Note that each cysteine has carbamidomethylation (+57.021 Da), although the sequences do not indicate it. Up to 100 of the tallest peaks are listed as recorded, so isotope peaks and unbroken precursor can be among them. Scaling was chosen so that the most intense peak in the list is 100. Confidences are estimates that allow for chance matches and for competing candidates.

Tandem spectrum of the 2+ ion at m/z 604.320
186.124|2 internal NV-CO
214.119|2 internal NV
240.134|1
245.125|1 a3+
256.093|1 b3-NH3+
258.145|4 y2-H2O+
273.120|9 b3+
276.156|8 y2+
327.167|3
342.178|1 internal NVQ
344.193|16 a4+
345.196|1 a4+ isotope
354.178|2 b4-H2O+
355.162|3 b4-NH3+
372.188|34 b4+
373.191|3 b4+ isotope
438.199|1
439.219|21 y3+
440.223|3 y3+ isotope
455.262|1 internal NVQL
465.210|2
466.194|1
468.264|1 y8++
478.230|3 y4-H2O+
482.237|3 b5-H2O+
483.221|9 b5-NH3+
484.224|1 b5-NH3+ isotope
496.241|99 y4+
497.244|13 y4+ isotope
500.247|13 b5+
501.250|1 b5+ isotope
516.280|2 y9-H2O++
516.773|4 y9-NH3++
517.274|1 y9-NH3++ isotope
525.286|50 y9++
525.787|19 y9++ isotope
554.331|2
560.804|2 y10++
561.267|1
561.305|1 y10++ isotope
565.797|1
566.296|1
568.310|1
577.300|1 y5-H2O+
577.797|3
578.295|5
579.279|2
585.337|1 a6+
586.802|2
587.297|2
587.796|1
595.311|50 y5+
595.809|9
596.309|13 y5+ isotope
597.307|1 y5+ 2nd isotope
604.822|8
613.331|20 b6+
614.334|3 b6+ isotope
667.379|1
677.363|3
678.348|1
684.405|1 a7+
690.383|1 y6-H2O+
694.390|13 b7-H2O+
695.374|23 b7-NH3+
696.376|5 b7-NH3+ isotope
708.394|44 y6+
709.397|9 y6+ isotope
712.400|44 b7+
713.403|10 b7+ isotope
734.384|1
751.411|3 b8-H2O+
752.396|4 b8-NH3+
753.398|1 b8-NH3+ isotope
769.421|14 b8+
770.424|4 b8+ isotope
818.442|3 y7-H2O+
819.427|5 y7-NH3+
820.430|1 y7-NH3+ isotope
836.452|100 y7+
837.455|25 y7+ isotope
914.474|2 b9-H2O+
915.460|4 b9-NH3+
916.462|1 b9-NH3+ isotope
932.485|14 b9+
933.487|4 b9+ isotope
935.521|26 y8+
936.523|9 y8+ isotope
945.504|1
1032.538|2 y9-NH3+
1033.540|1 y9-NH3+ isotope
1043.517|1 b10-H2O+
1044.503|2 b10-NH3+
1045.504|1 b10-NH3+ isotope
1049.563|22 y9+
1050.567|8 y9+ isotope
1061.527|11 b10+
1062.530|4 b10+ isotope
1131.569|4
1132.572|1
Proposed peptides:
#1 SANVQLVGYEK, 99%
Modified residues: none; Explained intensity: 94%; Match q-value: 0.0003; Measured neutral mass: 1206.625 Da; Order not fixed by the main ion series: none

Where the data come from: Source species: Salmonella enterica subsp. enterica serovar Typhimurium str. LT2. Recorded for this sample: strain: LT2; treatment: DSSO cross-linker. The digestion used trypsin. Mass spectrometer Orbitrap Fusion Lumos, fragmentation CID.